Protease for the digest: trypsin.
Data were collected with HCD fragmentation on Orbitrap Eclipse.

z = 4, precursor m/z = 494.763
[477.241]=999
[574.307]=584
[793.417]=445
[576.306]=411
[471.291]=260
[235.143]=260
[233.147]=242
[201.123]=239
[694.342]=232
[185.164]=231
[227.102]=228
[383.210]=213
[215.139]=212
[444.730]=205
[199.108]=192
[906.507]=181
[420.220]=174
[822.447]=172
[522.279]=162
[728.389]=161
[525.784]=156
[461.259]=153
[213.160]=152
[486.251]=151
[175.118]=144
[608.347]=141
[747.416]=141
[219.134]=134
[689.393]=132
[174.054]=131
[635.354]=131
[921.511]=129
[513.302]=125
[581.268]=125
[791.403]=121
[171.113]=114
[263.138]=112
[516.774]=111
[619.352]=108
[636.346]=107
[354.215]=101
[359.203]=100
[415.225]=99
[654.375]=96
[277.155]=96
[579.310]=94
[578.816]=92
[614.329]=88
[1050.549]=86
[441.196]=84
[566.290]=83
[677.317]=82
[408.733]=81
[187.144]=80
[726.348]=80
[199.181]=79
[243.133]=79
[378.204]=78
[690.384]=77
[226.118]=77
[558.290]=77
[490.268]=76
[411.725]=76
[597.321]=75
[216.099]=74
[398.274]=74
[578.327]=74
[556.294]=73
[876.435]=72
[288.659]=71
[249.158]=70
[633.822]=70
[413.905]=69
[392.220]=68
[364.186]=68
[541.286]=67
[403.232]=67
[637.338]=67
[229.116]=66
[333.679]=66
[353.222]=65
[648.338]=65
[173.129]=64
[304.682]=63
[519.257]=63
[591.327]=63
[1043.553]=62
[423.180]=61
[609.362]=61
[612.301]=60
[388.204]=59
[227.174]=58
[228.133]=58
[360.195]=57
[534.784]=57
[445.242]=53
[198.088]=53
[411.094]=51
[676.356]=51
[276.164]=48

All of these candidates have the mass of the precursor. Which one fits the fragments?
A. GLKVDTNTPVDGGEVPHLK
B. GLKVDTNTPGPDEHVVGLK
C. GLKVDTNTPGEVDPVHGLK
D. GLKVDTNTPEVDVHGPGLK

D, namely GLKVDTNTPEVDVHGPGLK. b and y ions matched in the spectrum: 9 for A, 9 for B, 9 for C and 17 for D.

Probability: 0.99
Fragment matches:
171.113  b2
304.682  y6++
354.215  y7++
383.210  y11+++
398.274  b4
411.725  y8++
415.225  b8++
441.196  internal PEVD
461.259  y9++
471.291  y5
490.268  precursor-H2O++++
513.302  b5
516.774  y10-H2O++
519.257  b10-H2O++
525.784  y10++
574.307  y11++
591.327  y6-NH3
597.321  b6-NH3
608.347  y6
690.384  y7-NH3
728.389  b7
822.447  y8
921.511  y9
1050.549  y10